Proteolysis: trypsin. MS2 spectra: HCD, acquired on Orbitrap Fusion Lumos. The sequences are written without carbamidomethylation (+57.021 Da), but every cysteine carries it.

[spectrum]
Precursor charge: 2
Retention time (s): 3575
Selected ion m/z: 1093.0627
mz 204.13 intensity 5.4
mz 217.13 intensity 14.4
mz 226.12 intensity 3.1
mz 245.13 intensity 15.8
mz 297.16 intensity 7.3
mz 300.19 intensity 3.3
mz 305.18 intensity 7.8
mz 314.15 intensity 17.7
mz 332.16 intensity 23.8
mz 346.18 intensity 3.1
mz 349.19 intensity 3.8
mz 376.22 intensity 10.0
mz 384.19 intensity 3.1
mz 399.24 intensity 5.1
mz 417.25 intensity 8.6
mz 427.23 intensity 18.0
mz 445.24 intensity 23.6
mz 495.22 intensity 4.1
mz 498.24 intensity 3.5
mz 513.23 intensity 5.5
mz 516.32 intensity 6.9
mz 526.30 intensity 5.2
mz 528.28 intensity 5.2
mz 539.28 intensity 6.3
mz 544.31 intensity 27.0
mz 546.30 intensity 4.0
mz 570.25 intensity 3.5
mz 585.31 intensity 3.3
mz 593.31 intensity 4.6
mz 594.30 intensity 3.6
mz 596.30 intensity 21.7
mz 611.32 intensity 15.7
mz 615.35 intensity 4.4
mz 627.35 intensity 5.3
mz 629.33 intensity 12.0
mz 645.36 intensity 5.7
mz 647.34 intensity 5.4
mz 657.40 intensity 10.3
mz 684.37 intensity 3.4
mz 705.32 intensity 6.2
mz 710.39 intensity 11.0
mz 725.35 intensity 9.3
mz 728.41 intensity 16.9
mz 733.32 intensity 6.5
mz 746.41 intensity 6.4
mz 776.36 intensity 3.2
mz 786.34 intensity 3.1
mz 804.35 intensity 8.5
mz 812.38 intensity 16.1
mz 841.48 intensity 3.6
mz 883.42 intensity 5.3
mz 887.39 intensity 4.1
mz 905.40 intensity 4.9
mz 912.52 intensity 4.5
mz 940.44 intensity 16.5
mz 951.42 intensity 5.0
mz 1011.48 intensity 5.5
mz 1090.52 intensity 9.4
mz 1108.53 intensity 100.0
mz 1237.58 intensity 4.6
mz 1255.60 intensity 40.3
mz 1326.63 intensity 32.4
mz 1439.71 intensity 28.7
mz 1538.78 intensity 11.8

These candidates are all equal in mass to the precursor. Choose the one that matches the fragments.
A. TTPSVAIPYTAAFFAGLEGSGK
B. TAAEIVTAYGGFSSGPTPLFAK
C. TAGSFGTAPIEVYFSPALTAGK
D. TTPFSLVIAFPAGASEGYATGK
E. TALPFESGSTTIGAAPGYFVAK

(D)

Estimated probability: 98%
Peak assignments: 1108.53: y12, 1255.60: y13, 1326.63: y14, 1439.71: y15, 544.31: internal-PFSLV, 332.16: internal-PFS, 445.24: internal-PFSL, 596.30: y6, 314.15: internal-PFS-H2O, 940.44: y10, 812.38: y8, 245.13: internal-PF, 217.13: internal-PF-CO, 629.33: b6-H2O, 1538.78: y16, 657.40: internal-PFSLVI, 376.22: y4, 1090.52: y12-H2O, 725.35: y7, 305.18: y3, 297.16: internal-PAGA, 746.41: b7, 539.28: y5, 1011.48: y11, 513.23: internal-PAGASE, 204.13: y2, 647.34: b6, 883.42: y9, 1237.58: y13-H2O, 912.52: b9-H2O, 841.48: b8-H2O, 300.19: internal-SLV, 384.19: internal-PAGAS, 346.18: internal-TPF, 226.12: internal-PAG